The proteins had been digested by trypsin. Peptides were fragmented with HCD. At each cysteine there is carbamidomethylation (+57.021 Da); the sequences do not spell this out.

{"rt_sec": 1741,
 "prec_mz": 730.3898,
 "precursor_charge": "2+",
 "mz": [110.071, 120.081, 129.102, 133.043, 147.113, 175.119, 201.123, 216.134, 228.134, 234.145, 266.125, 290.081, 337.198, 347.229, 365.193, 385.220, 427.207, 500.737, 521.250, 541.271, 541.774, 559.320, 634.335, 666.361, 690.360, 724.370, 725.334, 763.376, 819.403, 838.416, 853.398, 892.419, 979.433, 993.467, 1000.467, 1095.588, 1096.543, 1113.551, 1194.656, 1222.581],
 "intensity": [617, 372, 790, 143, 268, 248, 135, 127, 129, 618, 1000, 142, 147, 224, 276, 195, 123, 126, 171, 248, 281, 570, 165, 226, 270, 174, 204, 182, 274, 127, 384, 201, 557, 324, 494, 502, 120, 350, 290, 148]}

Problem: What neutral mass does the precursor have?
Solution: (m/z − 1.00728) × 2 = 1458.765 Da.

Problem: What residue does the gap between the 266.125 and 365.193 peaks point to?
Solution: Observed difference: 99.068. Matching residue: valine (V). Residue mass: 99.068.

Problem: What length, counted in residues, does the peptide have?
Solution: Length: 13 residues.

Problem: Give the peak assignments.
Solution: 110.071 [H immonium], 120.081 [F immonium], 129.102 [y1-H2O], 133.043 [C(cam) immonium], 147.113 [y1], 201.123 [TV internal], 216.134 [y2-H2O], 228.134 [VQ internal], 234.145 [y2], 266.125 [b3], 337.198 [a4], 347.229 [y3], 365.193 [b4], 427.207 [b8^2+], 500.737 [b9^2+], 666.361 [y11^2+], 725.334 [b7], 853.398 [b8], 1000.467 [b9], 1095.588 [y9], 1113.551 [b10], 1194.656 [y10]

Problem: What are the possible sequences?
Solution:
  AGHVCTVQFLISK (prob. 0.99)